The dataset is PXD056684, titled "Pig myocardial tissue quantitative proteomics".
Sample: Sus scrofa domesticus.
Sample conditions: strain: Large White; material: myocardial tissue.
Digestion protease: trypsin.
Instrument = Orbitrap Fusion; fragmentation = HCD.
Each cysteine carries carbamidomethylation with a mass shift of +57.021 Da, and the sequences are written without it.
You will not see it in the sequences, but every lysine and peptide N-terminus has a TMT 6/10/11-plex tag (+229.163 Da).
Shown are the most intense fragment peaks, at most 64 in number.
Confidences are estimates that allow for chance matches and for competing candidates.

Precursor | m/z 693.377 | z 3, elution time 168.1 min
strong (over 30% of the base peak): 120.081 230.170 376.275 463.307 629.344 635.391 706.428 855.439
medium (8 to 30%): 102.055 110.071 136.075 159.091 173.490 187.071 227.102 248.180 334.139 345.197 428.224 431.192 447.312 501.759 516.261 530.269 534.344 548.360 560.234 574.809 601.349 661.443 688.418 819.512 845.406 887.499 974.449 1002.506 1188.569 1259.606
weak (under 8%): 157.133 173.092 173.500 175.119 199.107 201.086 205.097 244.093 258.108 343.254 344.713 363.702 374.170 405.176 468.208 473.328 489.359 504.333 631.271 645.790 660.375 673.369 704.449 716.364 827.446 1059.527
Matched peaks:
ion	m/z
y1	376.275
y2	463.307
y3	534.344
y4	635.391
y5	706.428
y6	819.512
b1	345.197
b3	516.261
b4	629.344
b6	855.439
b7	1002.506
b8	1059.527
b9	1188.569
b10	1259.606
y5-H2O	688.418
y5-H2O++	344.713
a4	601.349
a6	827.446
internal AT	173.092
internal GE	187.071
internal PE-CO	199.107
internal EA	201.086
internal FG	205.097
internal PE	227.102
internal GEA	258.108
internal EFG	334.139
internal PEF	374.170
internal FGEA	405.176
internal PEFG	431.192
internal PEFGE	560.234
internal PEFGEA	631.271
imm. E	102.055
imm. F	120.081
whole tag	230.170
Sequence: N[Deamidated]GNLPEFGEAIATASK - near certain
Mods: deamidation on N1 | Molecular formula: C86[13C]8H150N20[15N]2O30 | Calculated mass: 2077.1097 Da | Matched intensity: 72% | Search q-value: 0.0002 | Neutral mass: 2077.109 Da | Residues the ladder does not order: G2-N3, P5-E6